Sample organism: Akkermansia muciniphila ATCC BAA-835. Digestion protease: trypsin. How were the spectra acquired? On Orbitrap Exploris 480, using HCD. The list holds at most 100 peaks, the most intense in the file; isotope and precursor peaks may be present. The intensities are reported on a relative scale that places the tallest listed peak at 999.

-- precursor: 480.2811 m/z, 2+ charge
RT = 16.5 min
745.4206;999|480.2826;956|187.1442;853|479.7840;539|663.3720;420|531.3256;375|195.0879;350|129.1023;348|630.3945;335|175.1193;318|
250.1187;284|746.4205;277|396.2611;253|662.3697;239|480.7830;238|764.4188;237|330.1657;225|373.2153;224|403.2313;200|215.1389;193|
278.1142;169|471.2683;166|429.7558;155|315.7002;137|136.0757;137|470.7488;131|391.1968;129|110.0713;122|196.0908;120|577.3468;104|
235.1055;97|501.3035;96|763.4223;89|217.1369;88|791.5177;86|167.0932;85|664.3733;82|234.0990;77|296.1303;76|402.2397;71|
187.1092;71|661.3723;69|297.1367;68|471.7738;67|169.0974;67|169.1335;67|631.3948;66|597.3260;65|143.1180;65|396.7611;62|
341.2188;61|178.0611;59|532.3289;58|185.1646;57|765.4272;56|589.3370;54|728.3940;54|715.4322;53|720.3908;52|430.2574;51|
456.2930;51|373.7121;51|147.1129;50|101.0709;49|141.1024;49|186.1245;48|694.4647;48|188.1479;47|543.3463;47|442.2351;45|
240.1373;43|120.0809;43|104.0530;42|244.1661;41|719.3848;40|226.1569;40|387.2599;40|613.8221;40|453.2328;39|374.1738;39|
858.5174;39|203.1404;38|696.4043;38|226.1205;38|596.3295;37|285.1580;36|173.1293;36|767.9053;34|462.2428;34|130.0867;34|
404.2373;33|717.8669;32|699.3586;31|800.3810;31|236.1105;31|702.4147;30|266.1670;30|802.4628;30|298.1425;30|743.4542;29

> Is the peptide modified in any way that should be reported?
No modifications to list.

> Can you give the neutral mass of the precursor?
Computed: 958.548 Da. Method: (m/z − 1.00728) × 2.

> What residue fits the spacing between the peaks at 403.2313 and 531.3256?
The gap amounts to 128.0943; the matching residue is lysine (K) at residue mass 128.0950.

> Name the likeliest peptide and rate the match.
TLDVKLDR 99%

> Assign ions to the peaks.
175.1193 -> y1; 187.1442 -> a2; 188.1479 -> a2 13C; 215.1389 -> b2; 266.1670 -> y4(2+); 315.7002 -> y5(2+); 330.1657 -> b3; 373.2153 -> y6(2+); 403.2313 -> y3; 404.2373 -> y3 13C; 429.7558 -> y7(2+); 430.2574 -> y7(2+) 13C; 480.2826 -> precursor(2+); 480.7830 -> precursor(2+) 13C; 531.3256 -> y4; 532.3289 -> y4 13C; 630.3945 -> y5; 631.3948 -> y5 13C; 728.3940 -> y6-NH3; 745.4206 -> y6; 746.4205 -> y6 13C

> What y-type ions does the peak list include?
y1, y3, y4, y5, y6 and y7.

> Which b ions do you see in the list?
b2 and b3.